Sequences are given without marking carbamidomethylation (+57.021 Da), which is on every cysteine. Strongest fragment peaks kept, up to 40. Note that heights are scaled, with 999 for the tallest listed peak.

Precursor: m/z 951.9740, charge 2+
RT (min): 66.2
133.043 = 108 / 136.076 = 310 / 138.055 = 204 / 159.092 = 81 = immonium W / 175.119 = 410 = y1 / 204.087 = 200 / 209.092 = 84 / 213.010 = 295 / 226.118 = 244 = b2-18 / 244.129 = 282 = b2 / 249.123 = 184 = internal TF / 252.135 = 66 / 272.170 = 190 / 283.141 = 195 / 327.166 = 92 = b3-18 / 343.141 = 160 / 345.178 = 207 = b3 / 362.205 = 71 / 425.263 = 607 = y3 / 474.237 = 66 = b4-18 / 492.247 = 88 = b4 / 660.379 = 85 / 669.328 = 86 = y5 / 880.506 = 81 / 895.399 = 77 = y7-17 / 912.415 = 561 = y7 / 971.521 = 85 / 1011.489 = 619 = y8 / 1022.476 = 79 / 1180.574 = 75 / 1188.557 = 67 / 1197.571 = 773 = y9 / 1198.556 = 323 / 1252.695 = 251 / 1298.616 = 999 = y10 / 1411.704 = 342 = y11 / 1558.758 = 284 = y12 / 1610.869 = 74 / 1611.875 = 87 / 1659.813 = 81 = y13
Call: DKTFLTWVNEEDHLR
Estimated confidence: confident
Theoretical neutral mass: 1901.9272 Da | Matched intensity: 66% | Backbone bonds with an ion: 10 of 14 | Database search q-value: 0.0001 | Species: Dreissena polymorpha | Residues whose order the peaks leave open: D1-K2, N9-E10, E11-D12, H13-L14

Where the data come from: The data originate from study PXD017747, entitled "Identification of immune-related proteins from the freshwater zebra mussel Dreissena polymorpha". The sample under study is from Dreissena polymorpha. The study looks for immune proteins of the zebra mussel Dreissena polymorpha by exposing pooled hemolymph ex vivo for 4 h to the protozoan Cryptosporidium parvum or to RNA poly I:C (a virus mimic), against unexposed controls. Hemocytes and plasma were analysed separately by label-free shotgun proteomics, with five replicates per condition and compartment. The peptides come from proteins digested with trypsin. For these measurements the instrument was Q Exactive HF.